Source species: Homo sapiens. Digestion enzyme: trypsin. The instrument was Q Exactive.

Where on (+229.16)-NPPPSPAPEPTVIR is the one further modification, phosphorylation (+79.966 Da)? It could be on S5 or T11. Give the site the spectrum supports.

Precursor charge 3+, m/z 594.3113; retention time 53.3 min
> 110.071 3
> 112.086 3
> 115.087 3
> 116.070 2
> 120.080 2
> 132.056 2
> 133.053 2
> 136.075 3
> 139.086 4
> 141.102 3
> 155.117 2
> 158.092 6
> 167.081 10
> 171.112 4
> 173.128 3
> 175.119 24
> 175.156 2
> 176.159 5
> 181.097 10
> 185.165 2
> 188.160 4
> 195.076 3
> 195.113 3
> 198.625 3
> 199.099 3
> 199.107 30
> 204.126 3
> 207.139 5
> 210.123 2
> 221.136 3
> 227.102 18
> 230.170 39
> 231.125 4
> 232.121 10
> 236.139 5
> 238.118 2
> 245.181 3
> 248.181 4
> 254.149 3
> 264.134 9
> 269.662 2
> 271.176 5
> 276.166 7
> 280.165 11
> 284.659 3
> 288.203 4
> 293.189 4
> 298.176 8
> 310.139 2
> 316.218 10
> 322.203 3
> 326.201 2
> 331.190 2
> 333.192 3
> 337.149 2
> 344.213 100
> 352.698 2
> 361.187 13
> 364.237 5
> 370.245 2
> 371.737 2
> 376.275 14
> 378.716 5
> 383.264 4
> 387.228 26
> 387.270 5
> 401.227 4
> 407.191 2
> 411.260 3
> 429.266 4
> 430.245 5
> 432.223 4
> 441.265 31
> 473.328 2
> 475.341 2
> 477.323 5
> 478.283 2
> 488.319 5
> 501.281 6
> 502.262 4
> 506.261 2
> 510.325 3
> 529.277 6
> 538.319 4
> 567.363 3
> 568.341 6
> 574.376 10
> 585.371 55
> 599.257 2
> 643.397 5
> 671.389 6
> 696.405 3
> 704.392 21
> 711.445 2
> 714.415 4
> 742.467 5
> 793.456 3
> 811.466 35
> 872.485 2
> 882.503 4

Looking at y4 at 488.319, y5 at 585.371 and y7 at 811.466, the match is with S5, not with T11. The site is S5: (+229.16)-NPPPS(+79.97)PAPEPTVIR.

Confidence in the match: high
Fragment ions:
344.213 → b1
585.371 → y5
230.170 → tag ion
811.466 → y7
441.265 → b2
199.107 → int(PT)
175.119 → y1
704.392 → b5-H3PO4
227.102 → int(PE)
280.165 → int(PTV-H2O)
181.097 → int(PT-H2O)
316.218 → a1
298.176 → int(PTV)
158.092 → y1-NH3
568.341 → y5-NH3
488.319 → y4
387.270 → y3
271.176 → y2-NH3
538.319 → b3
171.112 → int(PT-CO)
288.203 → y2
882.503 → y8
293.189 → y5++
714.415 → y6
112.086 → immonium R-NH3
696.405 → y6-H2O
195.113 → int(PP)
510.325 → a3
793.456 → y7-H2O
567.363 → y5-H2O
411.260 → int(PTVI)
370.245 → y3-NH3
872.485 → b7-H3PO4